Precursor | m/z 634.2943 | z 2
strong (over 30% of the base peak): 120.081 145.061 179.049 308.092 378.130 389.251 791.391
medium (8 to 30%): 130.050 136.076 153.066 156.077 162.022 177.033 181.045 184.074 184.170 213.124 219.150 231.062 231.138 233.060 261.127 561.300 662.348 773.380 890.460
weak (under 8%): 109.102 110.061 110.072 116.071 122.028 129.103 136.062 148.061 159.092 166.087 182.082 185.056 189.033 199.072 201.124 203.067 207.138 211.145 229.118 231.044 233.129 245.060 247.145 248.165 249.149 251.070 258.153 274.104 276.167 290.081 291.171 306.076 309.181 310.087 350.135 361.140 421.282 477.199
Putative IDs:
#1 DDFVETGDIRT (confidence 99%)
Modified residues: none
Monoisotopic mass: 1266.5728 Da
Bond coverage: 7 of 10
Protein: Lysosome membrane protein 2 (Scarb2, O35114)
Organism: Mus musculus
Peak annotations:
- immonium F, 120.081
- a2, 203.067
- b2, 231.062
- int TGD, 274.104
- y2, 276.167
- a3, 350.135
- b3, 378.130
- y3, 389.251
- b4, 477.199
- y5, 561.300
- y6, 662.348
- y7-18, 773.380
- y7, 791.391
- y8, 890.460

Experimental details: The sample is from Mus musculus. No digest: the peptides were measured without adding a protease. The spectra were recorded with HCD fragmentation.